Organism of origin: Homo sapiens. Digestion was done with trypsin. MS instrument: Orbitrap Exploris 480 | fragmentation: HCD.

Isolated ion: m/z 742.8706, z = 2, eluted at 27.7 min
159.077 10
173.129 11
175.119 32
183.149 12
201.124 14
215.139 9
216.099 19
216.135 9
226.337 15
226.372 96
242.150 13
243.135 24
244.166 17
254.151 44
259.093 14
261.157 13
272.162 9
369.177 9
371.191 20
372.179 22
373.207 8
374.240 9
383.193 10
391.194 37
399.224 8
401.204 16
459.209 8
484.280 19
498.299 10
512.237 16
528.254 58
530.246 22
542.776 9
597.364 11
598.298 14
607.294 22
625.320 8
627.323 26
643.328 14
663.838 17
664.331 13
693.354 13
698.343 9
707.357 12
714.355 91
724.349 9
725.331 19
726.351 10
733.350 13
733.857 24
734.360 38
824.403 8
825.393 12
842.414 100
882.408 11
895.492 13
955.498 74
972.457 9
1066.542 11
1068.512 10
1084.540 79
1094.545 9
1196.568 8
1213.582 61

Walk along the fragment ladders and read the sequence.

The precursor is at m/z 742.8706, its charge is 2+, and its neutral mass is 1483.727 Da.

From the C-terminus, the y series, with water plus one proton (19.018) as its origin:
y1 175.119: +156.101 = R
y3 391.194: +216.075 = a gap, perhaps D + T, or E + S
y4 528.254: +137.060 = H
y5 627.323: +99.069 = V
y6 714.355: +87.032 = S
y7 842.414: +128.059 = Q
y8 955.498: +113.084 = L/I
y9 1084.540: +129.042 = E
y10 1213.582: +129.042 = E
Mass difference, last y ion to MH+: 271.15 = a gap (residues unknown)

We read the b series from the N-terminus, starting from a proton (1.007):
b2 159.077: +158.070 = a gap, perhaps A + S, or G + T
b3 272.162: +113.085 = L/I
b4 401.204: +129.042 = E
b5 530.246: +129.042 = E
b6 643.328: +113.082 = L/I
b ion 1094.545: +451.217 = a gap (residues unknown)
Interval from the last b ion to the full peptide (MH+ less H2O): 372.18 = a mass that would fit W + W

So far the sequence reads [158.070 Da]LEELQSVH[216.075 Da]R, with masses in place of the unread parts. I and L are not distinguished.

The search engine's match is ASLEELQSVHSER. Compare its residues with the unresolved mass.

158.070: AS, 158.069 by calculation
216.075: SE, 216.075 by calculation
The peptide's calculated mass is 1483.727 Da.

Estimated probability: 0.99
Matched peaks: 175.119 = y1 | 391.194 = y3 | 528.254 = y4 | 627.323 = y5 | 714.355 = y6 | 842.414 = y7 | 955.498 = y8 | 1084.540 = y9 | 542.776 = y9++ | 1213.582 = y10 | 607.294 = y10++ | 663.838 = y11++ | 707.357 = y12++ | 159.077 = b2 | 272.162 = b3 | 401.204 = b4 | 530.246 = b5 | 643.328 = b6 | 1094.545 = b10 | 824.403 = y7-H2O | 825.393 = y7-NH3 | 1196.568 = y10-NH3 | 698.343 = y12-H2O++ | 254.151 = b3-H2O | 383.193 = b4-H2O | 512.237 = b5-H2O | 625.320 = b6-H2O | 244.166 = a3 | 373.207 = a4 | 734.360 = precursor-NH3++ | 173.129 = SL-CO internal | 201.124 = SL internal | 215.139 = LE-CO internal | 216.099 = QS internal | 242.150 = LQ internal | 243.135 = LE internal | 259.093 = EE internal | 371.191 = ELQ internal | 372.179 = LEE internal | 459.209 = SLEE internal